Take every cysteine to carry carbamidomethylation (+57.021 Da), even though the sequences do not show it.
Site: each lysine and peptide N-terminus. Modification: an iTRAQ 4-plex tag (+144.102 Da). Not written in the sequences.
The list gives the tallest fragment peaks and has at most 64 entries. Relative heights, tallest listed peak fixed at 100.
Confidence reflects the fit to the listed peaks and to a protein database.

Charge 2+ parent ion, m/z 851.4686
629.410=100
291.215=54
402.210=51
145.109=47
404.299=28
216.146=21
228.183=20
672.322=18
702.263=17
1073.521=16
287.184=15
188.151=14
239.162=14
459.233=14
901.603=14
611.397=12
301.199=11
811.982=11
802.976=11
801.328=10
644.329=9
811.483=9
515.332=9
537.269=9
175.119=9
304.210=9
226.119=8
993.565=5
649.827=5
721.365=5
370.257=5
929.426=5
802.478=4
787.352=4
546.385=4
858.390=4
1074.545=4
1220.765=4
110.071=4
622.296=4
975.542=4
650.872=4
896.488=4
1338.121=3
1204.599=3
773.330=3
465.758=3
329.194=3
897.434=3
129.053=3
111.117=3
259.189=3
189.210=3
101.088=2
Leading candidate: AADGY[Phospho]VKPQIK
Posterior probability: 99%
PTMs: phosphorylation on Y5
Formula: C66[13C]9H125N17[15N]3O22P
Calculated monoisotopic mass: 1700.9228 Da
Error: -0.1 ppm
Explained intensity: 73%
Bond coverage: 9 of 10
Measured neutral mass: 1700.923 Da
Peak labels: 145.11 is cleaved tag; 188.15 is a1; 216.15 is b1; 226.12 is internal PQ; 259.19 is a2; 287.18 is b2; 291.22 is y1; 370.26 is internal KP; 402.21 is b3; 404.30 is y2; 459.23 is b4; 515.33 is y3-NH3; 537.27 is b7++; 611.40 is y4-H2O; 629.41 is y4; 649.83 is b9++; 650.87 is y8++; 672.32 is internal GY[Phospho]VK; 702.26 is b5; 773.33 is a6; 801.33 is b6; 802.48 is p-H3PO4++; 901.60 is y5; 1073.52 is b7

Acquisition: Sample species: Mus musculus. For digestion, trypsin was used. Instrument for these spectra: Q Exactive.